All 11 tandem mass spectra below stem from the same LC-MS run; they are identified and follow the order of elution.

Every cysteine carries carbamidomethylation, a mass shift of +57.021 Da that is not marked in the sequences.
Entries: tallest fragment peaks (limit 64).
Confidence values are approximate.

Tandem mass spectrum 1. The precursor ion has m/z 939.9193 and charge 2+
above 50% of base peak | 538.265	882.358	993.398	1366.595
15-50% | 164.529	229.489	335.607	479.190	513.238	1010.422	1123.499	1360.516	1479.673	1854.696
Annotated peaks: y4 538.27; y7 +NDD 882.36; y8 +Q 1010.42; y9 +I 1123.50; y11 +NE 1366.60; y12 +I 1479.67; b5 513.24; y8-NH3 993.40
Call: GNNNINEIQNDDNYNK
Certainty: fairly high, 90%

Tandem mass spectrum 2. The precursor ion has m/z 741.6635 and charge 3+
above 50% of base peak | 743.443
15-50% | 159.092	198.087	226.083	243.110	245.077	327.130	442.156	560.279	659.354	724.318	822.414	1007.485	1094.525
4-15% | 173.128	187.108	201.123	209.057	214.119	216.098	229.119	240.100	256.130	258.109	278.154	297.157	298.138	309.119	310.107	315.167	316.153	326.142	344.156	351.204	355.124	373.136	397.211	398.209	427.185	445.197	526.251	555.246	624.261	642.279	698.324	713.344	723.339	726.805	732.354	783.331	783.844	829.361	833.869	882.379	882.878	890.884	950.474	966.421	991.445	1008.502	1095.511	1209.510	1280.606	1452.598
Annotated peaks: y2 +MK 278.15; y5 +EQY 698.32; y6 +M 829.36; y7 +H 966.42; y9 +NE 1209.51; y11 +NE 1452.60; y11^2+ 726.81; y12^2+ +L 783.33; y13^2+ +T 833.87; y14^2+ +N 890.88; b2 +NQ 243.11; b3 +T 344.16; y14-NH3^2+ 882.38; b2-NH3 226.08; b3-H2O 326.14; b3-NH3 327.13; b15-H2O^2+ 882.88; TVN-H2O internal 297.16; TVN internal 315.17; ENE-H2O internal 355.12; ENE internal 373.14
Call: NQTVNTLNENEHMEQYMK
Certainty: fairly high, 90%

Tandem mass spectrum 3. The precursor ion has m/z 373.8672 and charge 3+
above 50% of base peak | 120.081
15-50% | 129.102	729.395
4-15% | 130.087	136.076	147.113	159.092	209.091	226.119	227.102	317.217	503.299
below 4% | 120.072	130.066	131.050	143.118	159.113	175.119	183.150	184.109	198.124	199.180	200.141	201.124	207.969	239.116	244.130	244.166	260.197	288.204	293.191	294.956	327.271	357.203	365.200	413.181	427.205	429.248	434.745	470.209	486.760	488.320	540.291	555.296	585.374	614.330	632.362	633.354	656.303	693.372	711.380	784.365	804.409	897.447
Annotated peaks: y1 +K 147.11; y2 +L 260.20; y3 +G 317.22; y3^2+ 159.11; y4 +W 503.30; y6 +PE 729.40; y6^2+ 365.20; y7^2+ +K 429.25; y8^2+ +D 486.76; y1-H2O 129.10; y1-NH3 130.09; y5-H2O 614.33; y6-H2O 711.38; PE-H2O internal 209.09; PE internal 227.10; DK internal 244.13; PEW internal 413.18; imm F 120.08; imm W 159.09
Call: FDKPEWGLK
Certainty: high, 99%

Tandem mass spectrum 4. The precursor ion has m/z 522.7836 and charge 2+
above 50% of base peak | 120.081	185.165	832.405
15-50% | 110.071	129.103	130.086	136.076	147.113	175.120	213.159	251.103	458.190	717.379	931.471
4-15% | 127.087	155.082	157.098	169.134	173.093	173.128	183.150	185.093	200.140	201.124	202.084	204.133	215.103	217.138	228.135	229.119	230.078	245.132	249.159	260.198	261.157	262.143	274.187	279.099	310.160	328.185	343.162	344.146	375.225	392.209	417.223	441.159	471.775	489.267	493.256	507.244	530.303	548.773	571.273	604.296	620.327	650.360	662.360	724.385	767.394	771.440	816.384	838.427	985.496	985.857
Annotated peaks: y1 +K 147.11; y2 +D 262.14; y3 +I 375.23; y4 +N 489.27; y5 +D 604.30; y6 +I 717.38; y7 +D 832.41; y8 +V 931.47; b2 +IV 213.16; b3 +D 328.19; y1-H2O 129.10; y1-NH3 130.09; a2 185.17; IDN internal 343.16; DID internal 344.15; DIDN internal 458.19
Call: IVDIDNIDK
Certainty: high, 99%

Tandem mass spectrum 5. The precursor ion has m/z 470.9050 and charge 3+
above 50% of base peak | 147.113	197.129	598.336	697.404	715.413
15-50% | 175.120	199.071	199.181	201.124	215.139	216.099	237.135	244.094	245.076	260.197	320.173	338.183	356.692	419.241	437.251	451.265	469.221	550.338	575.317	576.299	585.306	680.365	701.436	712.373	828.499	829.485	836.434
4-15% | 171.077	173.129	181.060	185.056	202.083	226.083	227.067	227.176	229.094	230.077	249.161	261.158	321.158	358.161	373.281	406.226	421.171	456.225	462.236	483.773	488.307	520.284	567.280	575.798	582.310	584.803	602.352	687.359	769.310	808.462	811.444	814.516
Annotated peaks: y1 +K 147.11; y2 +L 260.20; y3 +L 373.28; y4 +D 488.31; y5 +N 602.35; y7 +NL 829.49; y8^2+ +H 483.77; b2 +ND 230.08; y10-H2O^2+ 582.31; a2 202.08
Call: NDNTHNLNDLLK
Certainty: fairly high, 90%
Probable co-eluting peptide: VHTVLISTQHAEDIKYEQLK (5+, m/z 471.26): b2 237.14; b3 338.18; b4 437.25; b5 550.34; y5 680.37; y6 808.46

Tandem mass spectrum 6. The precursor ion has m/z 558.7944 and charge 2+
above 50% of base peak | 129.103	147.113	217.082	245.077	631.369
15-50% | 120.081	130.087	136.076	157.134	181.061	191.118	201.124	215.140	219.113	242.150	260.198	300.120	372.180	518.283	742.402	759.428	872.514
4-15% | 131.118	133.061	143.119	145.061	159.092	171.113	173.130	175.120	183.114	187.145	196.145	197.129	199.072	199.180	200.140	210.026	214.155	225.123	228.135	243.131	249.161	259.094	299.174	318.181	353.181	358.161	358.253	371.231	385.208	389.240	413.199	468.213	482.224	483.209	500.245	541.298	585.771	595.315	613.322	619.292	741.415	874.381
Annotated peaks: y1 +K 147.11; y2 +I 260.20; y3 +E 389.24; y4 +E 518.28; y5 +I 631.37; y6 +Q 759.43; y7 +L 872.51; b2 +DE 245.08; b3 +L 358.16; y1-H2O 129.10; y1-NH3 130.09; y3-H2O 371.23; y6-H2O 741.42; y6-NH3 742.40; b4-H2O 468.21; a2 217.08; LQ-CO internal 214.16; LQ internal 242.15; EE internal 259.09; IEE internal 372.18
Call: DELQIEEIK
Certainty: high, 99%

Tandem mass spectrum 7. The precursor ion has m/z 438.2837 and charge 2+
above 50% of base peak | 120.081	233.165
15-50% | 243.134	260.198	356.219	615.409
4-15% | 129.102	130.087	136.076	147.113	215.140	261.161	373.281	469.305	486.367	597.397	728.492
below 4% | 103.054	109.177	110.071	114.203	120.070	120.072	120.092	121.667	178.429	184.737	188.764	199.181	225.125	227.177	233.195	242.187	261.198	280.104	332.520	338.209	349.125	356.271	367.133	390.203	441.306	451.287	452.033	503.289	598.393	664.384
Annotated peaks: y1 +K 147.11; y2 +I 260.20; y3 +I 373.28; y4 +L 486.37; y5 +E 615.41; y6 +I 728.49; b2 +FI 261.16; b3 +E 390.20; b4 +L 503.29; y1-H2O 129.10; y1-NH3 130.09; y2-H2O 242.19; y5-H2O 597.40; a2 233.17; LI-CO internal 199.18; IE-CO internal 215.14; IE-H2O internal 225.13; LI internal 227.18; IE internal 243.13; IEL-H2O internal 338.21; IEL internal 356.22; IELI internal 469.31; imm F 120.08
Call: FIELIIK
Certainty: high, 98%

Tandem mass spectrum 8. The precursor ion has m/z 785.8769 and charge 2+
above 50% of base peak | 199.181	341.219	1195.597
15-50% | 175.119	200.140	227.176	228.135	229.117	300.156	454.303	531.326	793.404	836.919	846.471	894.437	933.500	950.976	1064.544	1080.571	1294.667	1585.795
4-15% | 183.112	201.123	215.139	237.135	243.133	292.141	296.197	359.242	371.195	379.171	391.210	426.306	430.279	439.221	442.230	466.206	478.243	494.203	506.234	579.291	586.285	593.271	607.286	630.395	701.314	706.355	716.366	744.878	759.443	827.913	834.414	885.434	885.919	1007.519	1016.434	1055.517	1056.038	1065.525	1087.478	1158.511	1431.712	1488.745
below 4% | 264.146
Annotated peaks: y3 +YEK 439.22; y4 +F 586.29; y5 +D 701.31; y7 +WE 1016.43; y8 +A 1087.48; y9 +A 1158.51; b2 +ID 229.12; b3 +A 300.16; a2 201.12
Call: IDALAAWEDFYEK
Certainty: fairly high, 90%

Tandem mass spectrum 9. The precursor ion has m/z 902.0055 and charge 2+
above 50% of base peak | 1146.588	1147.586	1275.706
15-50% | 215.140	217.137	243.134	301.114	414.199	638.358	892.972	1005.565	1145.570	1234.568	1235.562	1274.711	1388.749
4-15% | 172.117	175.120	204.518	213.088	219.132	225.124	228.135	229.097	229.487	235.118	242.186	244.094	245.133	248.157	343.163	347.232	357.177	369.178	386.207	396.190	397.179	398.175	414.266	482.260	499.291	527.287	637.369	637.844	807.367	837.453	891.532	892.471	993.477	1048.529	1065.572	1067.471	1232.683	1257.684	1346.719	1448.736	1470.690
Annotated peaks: y2 +TK 248.16; y3 +V 347.23; y9 1005.57; y11 +NI 1232.68; y12 +N 1346.72; b2 +EL 243.13; b2-H2O 225.12; a2 215.14
Call: ELLTNNIDMSLLVVTK
Certainty: fairly high, 90%

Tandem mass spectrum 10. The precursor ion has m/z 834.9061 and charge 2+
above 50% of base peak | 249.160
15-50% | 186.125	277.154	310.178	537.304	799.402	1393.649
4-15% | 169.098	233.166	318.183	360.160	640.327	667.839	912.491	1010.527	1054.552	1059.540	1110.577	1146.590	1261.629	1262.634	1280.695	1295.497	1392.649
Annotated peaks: y2 +YK 310.18; y4 +NI 537.30; y6 +FD 799.40; y7 +I 912.49; y8 +F 1059.54; y9 +S 1146.59; y10 +D 1261.63; y11 +M 1392.65; b2 +YL 277.15; a2 249.16; LMD internal 360.16; y10 iso1 1262.63; y11 iso1 1393.65
Call: YLMDSFIFDNIYK
Certainty: high, 99%

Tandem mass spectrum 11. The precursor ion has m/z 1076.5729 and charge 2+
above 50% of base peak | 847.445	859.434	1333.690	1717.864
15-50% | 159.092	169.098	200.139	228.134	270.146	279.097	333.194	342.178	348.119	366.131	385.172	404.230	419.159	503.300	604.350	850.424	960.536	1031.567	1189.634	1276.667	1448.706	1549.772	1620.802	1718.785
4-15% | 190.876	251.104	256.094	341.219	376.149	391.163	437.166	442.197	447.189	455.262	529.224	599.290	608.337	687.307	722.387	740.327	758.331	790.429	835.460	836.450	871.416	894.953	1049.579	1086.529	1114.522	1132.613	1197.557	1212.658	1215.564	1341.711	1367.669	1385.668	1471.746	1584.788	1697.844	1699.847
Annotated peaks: y5 608.34; y6 +N 722.39; y7 +I 835.46; y9 +TI 1049.58; y10 +Y 1212.66; y11 +E 1341.71; y13 +NE 1584.79; y14 +L 1697.84; b2 +NI 228.13; b3 +N 342.18; b4 +L 455.26; b9-NH3 1086.53; a2 200.14
Call: NINLLNEEYTIINSVQFK
Certainty: fairly high, 90%
Probable co-eluting peptide: YDSAPATDGSGTALGWTVAWK (2+, m/z 1077.52): b2 279.10; y2 333.19; b3 366.13; y3 404.23; b4 437.17; y4 503.30; y6 790.43; y7 847.45; y9 1031.57; y10 1132.61; y11 1189.63; y12 1276.67; y13 1333.69; y14 1448.71; y15 1549.77; y16 1620.80

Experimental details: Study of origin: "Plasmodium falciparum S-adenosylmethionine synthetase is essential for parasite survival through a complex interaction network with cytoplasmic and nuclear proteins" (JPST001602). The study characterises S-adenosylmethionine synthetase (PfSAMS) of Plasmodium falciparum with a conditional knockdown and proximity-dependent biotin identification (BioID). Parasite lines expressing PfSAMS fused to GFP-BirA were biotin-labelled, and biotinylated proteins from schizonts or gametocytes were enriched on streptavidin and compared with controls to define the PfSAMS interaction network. The sample: organism: Plasmodium falciparum; strain: NF54; extract: streptavidin pull-down of biotinylated proteins; method: nanoLC-MS/MS Orbitrap Exploris 480 DDA positive mode. Proteolysis: trypsin. Fragmentation = HCD.